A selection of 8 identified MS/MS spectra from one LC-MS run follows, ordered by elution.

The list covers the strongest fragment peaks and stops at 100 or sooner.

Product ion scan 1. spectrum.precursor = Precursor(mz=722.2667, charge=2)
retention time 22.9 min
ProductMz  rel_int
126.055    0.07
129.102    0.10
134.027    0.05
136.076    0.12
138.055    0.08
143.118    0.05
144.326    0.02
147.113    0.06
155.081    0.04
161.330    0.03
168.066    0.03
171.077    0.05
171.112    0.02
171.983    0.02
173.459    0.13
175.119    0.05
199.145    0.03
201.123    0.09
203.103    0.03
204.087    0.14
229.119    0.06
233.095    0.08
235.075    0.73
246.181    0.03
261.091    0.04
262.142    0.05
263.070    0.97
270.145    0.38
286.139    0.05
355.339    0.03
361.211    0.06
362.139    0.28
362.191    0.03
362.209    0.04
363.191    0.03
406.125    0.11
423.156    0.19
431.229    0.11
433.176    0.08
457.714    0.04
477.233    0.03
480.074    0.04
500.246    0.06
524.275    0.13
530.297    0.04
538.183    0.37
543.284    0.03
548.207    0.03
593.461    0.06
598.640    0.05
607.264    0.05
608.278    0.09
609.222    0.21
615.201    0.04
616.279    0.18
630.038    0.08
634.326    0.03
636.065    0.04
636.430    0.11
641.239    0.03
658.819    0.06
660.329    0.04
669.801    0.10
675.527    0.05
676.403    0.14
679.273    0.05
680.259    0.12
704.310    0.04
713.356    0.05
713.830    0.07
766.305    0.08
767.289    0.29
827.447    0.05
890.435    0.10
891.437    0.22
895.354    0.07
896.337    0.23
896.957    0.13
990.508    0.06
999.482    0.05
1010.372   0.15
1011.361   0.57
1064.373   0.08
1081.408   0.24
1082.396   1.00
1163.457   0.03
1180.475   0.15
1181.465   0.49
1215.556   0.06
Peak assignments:
m/z 1082.396: y10
m/z 263.070: b2
m/z 235.075: a2
m/z 1011.361: y9
m/z 1181.465: y11
m/z 538.183: y4
m/z 767.289: y7
m/z 362.139: b3
m/z 896.337: y8
m/z 609.222: y5
m/z 423.156: y3
m/z 680.259: y6
m/z 406.125: y3-NH3
m/z 129.102: y1-H2O
m/z 233.095: int C[+58.0055]V-CO
m/z 433.176: b4
m/z 147.113: y1
m/z 262.142: y2
m/z 143.118: int VA-CO
m/z 286.139: int VAD
m/z 261.091: int C[+58.0055]V
m/z 1163.457: y11-H2O
m/z 548.207: b5
m/z 171.112: int VA
Leading candidate: TC[+58.0055]VADESAAN[+0.9840]C[+58.0055]DK (0.90)
Neutral mass: 1442.519 Da

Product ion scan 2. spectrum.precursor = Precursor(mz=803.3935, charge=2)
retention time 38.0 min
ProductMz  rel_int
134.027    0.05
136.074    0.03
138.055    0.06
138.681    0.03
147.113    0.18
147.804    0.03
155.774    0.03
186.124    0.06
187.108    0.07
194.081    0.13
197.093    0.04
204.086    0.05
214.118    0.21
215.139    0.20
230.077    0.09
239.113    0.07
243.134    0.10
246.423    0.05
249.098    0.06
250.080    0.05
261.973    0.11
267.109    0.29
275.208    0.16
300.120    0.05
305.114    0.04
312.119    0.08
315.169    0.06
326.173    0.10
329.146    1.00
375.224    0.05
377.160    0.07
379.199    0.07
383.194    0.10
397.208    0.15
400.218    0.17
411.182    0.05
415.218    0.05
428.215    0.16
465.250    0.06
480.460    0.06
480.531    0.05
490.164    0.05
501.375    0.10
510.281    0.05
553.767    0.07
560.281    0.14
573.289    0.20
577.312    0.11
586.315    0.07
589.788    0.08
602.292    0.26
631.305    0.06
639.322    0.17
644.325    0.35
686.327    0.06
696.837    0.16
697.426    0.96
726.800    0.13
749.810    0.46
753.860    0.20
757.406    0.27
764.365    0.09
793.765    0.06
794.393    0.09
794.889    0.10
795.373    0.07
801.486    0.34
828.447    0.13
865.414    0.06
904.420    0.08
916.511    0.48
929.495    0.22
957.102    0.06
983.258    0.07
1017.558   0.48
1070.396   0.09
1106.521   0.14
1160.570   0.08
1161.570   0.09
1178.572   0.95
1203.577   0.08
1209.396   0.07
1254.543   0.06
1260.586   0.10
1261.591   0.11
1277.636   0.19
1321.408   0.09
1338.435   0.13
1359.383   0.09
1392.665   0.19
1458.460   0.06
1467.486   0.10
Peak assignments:
m/z 329.146: b3
m/z 1178.572: y10
m/z 1017.558: y9
m/z 916.511: y8
m/z 801.486: y7
m/z 214.118: b2
m/z 753.860: y13++
m/z 1277.636: y11
m/z 1392.665: y12
m/z 147.113: y1
m/z 400.218: a4
m/z 639.322: y11++
m/z 275.208: y2
m/z 696.837: y12++
m/z 428.215: b4
m/z 794.889: precursor-NH3++
m/z 501.375: y4
m/z 230.077: int ND
m/z 1161.570: y10-H2O isotope
m/z 794.393: precursor-H2O++
m/z 312.119: b3-NH3
m/z 1160.570: y10-H2O
m/z 589.788: y10++
m/z 186.124: a2
m/z 490.164: int NDVC[+58.0055]
m/z 411.182: b4-NH3
m/z 197.093: b2-NH3
Leading candidate: VNDVC[+58.0055]TN[+0.9840]GQDLIKK (0.90)
Neutral mass: 1604.772 Da

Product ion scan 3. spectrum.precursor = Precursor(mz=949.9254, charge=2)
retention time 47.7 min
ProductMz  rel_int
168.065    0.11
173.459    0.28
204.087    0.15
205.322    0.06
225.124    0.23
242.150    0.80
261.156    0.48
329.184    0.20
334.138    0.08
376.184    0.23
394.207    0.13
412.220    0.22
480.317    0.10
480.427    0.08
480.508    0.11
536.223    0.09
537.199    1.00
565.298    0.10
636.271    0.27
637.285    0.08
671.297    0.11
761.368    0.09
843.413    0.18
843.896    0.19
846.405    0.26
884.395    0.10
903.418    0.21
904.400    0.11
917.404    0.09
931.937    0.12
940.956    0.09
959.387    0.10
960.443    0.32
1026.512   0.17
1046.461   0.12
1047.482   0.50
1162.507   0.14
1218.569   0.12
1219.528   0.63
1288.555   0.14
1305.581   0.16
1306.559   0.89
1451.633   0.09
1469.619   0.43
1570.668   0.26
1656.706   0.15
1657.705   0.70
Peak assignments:
m/z 537.199: y4
m/z 1306.559: y13
m/z 242.150: b2
m/z 1657.705: y16
m/z 1219.528: y12
m/z 1047.482: y10
m/z 261.156: y2
m/z 1469.619: y14
m/z 960.443: y9
m/z 636.271: y5
m/z 1570.668: y15
m/z 846.405: y7
m/z 225.124: b2-NH3
m/z 376.184: y3
m/z 412.220: b4-H2O
m/z 903.418: y8
m/z 329.184: b3
m/z 1162.507: y11
m/z 1288.555: y13-H2O
m/z 637.285: y5 isotope
Leading candidate: IQSTYSGDSGGPLVC[+58.0055]N[+0.9840]NK (0.85); else IQSTYSGDSGGPLVC[+58.0055]NN[+0.9840]K (0.05)
Localization is not certain.
Neutral mass: 1897.836 Da

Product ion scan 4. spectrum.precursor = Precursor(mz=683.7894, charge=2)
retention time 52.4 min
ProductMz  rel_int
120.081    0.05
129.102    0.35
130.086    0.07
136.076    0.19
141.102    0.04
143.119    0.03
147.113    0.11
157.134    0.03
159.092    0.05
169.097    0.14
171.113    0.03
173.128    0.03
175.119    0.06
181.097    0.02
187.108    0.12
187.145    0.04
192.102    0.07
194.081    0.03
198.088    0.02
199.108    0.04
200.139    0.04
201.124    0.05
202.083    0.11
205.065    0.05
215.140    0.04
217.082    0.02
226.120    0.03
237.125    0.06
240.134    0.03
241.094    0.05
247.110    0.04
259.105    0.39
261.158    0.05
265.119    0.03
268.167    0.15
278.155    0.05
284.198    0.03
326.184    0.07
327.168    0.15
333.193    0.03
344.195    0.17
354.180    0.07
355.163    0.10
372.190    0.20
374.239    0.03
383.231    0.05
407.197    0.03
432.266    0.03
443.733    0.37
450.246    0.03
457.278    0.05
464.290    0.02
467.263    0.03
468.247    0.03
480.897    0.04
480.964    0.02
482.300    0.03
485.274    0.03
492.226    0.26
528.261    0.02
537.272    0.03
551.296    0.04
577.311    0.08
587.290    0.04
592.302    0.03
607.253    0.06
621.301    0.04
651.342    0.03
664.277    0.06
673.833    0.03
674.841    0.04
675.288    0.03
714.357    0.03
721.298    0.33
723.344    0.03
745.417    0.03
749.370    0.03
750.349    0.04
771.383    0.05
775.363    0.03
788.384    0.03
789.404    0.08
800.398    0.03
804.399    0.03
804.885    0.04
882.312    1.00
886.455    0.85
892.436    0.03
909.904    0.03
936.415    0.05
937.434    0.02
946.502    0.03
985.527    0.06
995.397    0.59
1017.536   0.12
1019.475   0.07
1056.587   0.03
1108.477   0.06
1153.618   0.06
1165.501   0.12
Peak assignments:
m/z 882.312: y8
m/z 995.397: y9
m/z 259.105: b3
m/z 721.298: y7
m/z 492.226: y4
m/z 372.190: b4
m/z 344.195: a4
m/z 1165.501: y11
m/z 202.083: b2
m/z 355.163: b4-NH3
m/z 354.180: b4-H2O
m/z 175.119: y1
m/z 607.253: y5
m/z 1108.477: y10
m/z 664.277: y6
m/z 457.278: a5
m/z 241.094: b3-H2O
m/z 467.263: b5-H2O
m/z 468.247: b5-NH3
m/z 485.274: b5
m/z 284.198: int GLI
Leading candidate: SNGLIC[+58.0055]GGN[+0.9840]GVC[+58.0055]R (0.90)
Neutral mass: 1365.564 Da

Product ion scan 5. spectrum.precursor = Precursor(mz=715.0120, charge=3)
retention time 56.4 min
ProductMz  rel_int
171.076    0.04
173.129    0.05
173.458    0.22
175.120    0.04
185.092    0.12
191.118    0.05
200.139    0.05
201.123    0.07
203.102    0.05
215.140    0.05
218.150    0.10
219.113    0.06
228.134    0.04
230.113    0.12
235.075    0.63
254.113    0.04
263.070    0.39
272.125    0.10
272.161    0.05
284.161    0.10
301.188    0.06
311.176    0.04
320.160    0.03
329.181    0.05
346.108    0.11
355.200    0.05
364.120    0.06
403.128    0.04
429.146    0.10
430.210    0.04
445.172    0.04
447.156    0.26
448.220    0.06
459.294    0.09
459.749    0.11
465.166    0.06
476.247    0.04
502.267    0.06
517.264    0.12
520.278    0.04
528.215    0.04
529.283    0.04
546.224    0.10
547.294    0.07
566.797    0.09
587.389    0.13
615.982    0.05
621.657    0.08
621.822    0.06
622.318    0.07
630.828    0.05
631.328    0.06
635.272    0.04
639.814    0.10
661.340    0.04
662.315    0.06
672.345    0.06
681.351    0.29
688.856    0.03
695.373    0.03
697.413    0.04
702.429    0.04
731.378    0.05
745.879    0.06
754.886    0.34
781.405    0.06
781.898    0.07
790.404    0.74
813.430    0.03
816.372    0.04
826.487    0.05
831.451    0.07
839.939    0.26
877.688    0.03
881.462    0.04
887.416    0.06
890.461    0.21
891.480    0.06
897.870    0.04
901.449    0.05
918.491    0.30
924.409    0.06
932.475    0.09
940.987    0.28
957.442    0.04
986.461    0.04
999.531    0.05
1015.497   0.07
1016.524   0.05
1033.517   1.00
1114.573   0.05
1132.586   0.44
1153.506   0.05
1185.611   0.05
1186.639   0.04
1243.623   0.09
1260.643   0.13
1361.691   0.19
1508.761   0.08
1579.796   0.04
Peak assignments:
m/z 1033.517: y10
m/z 790.404: y15++
m/z 235.075: a2
m/z 1132.586: y11
m/z 263.070: b2
m/z 754.886: y14++
m/z 918.491: y9
m/z 681.351: y13++
m/z 940.987: y18++
m/z 839.939: y16++
m/z 447.156: b4-H2O
m/z 890.461: y17++
m/z 1361.691: y13
m/z 1260.643: y12
m/z 587.389: y6
m/z 185.092: int TT-H2O
m/z 230.113: int TQ
m/z 517.264: y10++
m/z 459.749: y9++
m/z 346.108: b3-H2O
m/z 218.150: y2
m/z 546.224: b5-H2O
m/z 566.797: y11++
m/z 459.294: y5
m/z 1243.623: y12-NH3
m/z 932.475: y18-NH3++
m/z 1508.761: y14
m/z 622.318: y12-NH3++
m/z 201.123: y2-NH3
m/z 831.451: y8
m/z 781.898: y15-NH3++
m/z 621.822: y12-H2O++
m/z 364.120: b3
m/z 781.405: y15-H2O++
m/z 219.113: int AF
m/z 672.345: y13-H2O++
m/z 745.879: y14-H2O++
m/z 631.328: y12++ isotope
m/z 448.220: int AFTQ
m/z 465.166: b4
m/z 272.161: int TVA
m/z 191.118: int AF-CO
m/z 200.139: y2-H2O
m/z 630.828: y12++
m/z 1114.573: y11-H2O
m/z 329.181: int TQV
m/z 203.102: int TT
m/z 1579.796: y15
m/z 881.462: y17-H2O++
m/z 635.272: b6
m/z 228.134: int QV
m/z 311.176: int TQV-H2O
m/z 476.247: int FTQV
m/z 320.160: int AFT
Leading candidate: TC[+58.0055]TTVAFTQVN[+0.9840]SEDKGALAK (0.90)
Neutral mass: 2142.014 Da

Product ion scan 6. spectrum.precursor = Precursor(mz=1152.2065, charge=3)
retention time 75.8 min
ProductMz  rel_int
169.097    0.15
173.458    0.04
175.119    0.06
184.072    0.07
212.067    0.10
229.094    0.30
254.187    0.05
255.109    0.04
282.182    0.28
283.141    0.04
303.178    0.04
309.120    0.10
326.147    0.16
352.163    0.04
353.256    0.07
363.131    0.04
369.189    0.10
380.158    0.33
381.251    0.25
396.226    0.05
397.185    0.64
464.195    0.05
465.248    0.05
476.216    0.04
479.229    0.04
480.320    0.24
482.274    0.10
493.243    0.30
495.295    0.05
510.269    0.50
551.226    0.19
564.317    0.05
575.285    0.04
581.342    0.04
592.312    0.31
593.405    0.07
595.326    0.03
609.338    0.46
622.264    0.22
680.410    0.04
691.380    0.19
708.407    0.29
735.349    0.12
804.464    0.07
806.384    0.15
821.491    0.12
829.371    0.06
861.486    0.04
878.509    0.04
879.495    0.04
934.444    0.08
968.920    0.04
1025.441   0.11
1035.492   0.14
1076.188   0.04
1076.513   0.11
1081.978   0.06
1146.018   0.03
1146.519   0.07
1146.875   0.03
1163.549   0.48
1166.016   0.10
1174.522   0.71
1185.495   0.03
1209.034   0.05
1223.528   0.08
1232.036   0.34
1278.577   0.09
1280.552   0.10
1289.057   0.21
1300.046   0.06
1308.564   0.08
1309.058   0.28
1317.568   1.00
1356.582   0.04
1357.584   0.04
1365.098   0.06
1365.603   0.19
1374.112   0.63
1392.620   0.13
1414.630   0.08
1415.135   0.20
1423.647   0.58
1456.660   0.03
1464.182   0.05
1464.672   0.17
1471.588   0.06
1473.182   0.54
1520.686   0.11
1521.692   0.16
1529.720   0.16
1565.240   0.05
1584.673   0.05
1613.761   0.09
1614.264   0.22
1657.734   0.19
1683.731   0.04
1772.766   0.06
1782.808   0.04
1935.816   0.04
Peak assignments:
m/z 1317.568: y24++
m/z 1174.522: y21++
m/z 397.185: b4
m/z 1374.112: y25++
m/z 1423.647: y26++
m/z 1473.182: y27++
m/z 510.269: b5
m/z 1163.549: y11
m/z 609.338: b6
m/z 1232.036: y22++
m/z 380.158: b4-NH3
m/z 592.312: b6-NH3
m/z 229.094: b2
m/z 493.243: b5-NH3
m/z 708.407: b7
m/z 282.182: int PAI
m/z 1309.058: y24-NH3++
m/z 381.251: int PAIV
m/z 480.320: int PAIVV
m/z 1614.264: y30++ isotope
m/z 622.264: y5
m/z 1289.057: y23++
m/z 1415.135: y26-NH3++
m/z 1657.734: y15
m/z 551.226: y4
m/z 1365.603: y25-NH3++
m/z 691.380: b7-NH3
m/z 1464.672: y27-NH3++
m/z 326.147: b3
m/z 1521.692: y14 isotope
m/z 1529.720: y28++
m/z 806.384: y7
m/z 169.097: int PA
m/z 1035.492: y9
m/z 1392.620: y13
m/z 735.349: y6
m/z 821.491: b8
m/z 1520.686: y14
m/z 1076.513: y30+++ isotope
m/z 1025.441: y18++
m/z 1280.552: y23-NH3++
m/z 482.274: a5
m/z 369.189: a4
m/z 212.067: b2-NH3
m/z 309.120: b3-NH3
m/z 1278.577: y12
m/z 1613.761: y30++
m/z 934.444: y8
m/z 1223.528: y22-NH3++
m/z 1414.630: y26-H2O++
m/z 1308.564: y24-H2O++
m/z 804.464: b8-NH3
m/z 1146.519: y20++ isotope
m/z 593.405: int PAIVVI
m/z 1081.978: y19++
m/z 829.371: y15++
m/z 1772.766: y16
m/z 1365.098: y25-H2O++
m/z 175.119: y1
m/z 1464.182: y27-H2O++
m/z 396.226: int NPAI
m/z 464.195: y3
m/z 1565.240: y29++
m/z 1935.816: y17
m/z 581.342: a6
m/z 1076.188: y30+++
m/z 680.410: a7
m/z 878.509: b9
m/z 283.141: int NPA
m/z 303.178: y2
m/z 861.486: b9-NH3
m/z 1146.018: y20++
Leading candidate: NNPAIVVIGNN[+0.9840]GQINYDHQNDGATQALASC[+58.0055]QR (0.90)
Neutral mass: 3453.598 Da

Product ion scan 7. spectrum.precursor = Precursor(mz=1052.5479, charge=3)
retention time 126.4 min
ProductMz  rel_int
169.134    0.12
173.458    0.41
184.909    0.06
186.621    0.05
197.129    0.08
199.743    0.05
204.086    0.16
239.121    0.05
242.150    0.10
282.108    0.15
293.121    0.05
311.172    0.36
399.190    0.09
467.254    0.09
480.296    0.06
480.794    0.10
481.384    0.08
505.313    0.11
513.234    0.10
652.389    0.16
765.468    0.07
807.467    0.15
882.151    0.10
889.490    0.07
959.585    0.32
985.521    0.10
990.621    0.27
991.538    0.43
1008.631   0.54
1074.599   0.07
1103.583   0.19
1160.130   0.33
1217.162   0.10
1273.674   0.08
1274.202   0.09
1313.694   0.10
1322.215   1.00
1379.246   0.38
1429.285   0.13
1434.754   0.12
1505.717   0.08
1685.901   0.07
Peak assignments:
m/z 1322.215: y22++
m/z 1379.246: y23++
m/z 311.172: int PVN
m/z 1160.130: y19++
m/z 959.585: y8
m/z 1103.583: y18++
m/z 282.108: b3-H2O
m/z 169.134: int PV-CO
m/z 513.234: b5
m/z 1313.694: y22-NH3++
m/z 399.190: b4
m/z 197.129: int PV
m/z 889.490: y15++
m/z 480.296: y8++
Leading candidate: DSPVNPNILNWQALNYEIN(deam)GYVVIRPR (0.85)
PTMs: deamidation on N19 | Mass error: +0.6 ppm | Neutral mass: 3154.622 Da

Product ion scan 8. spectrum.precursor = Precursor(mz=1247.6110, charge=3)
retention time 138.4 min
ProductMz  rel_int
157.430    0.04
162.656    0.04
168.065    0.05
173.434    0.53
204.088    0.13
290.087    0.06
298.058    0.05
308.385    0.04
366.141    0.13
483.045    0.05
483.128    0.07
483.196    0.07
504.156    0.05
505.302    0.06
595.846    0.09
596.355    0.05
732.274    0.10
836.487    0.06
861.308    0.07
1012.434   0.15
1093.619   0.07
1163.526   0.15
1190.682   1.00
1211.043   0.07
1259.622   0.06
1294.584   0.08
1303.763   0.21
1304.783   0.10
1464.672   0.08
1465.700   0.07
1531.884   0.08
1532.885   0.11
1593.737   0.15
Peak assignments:
m/z 1190.682: y12
m/z 1303.763: y13
m/z 1593.737: b14
m/z 1532.885: y15 isotope
m/z 1304.783: y13 isotope
m/z 595.846: y12++
m/z 1294.584: b11
m/z 1531.884: y15
m/z 1464.672: b13
m/z 1093.619: y11
m/z 1211.043: b22-NH3++
m/z 1465.700: b13 isotope
m/z 505.302: y5
m/z 836.487: y8
m/z 596.355: y12++ isotope
Leading candidate: ATEPQNC[+58.0055]HLIEGLEN[+0.9840]GSEDIDILPSGLAFISTGLK (0.90)
Neutral mass: 3739.811 Da

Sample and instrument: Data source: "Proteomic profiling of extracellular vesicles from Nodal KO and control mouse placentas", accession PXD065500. In terms of species, the sample is from Mus musculus. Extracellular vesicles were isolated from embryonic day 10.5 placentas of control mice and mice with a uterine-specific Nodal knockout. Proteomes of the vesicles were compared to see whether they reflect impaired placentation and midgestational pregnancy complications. Recorded for this sample: material: placental extracellular vesicles; time: embryonic day 10.5; extract: size exclusion chromatography EVs, gel band. The protease here was trypsin. Instrument for these spectra: Orbitrap Fusion.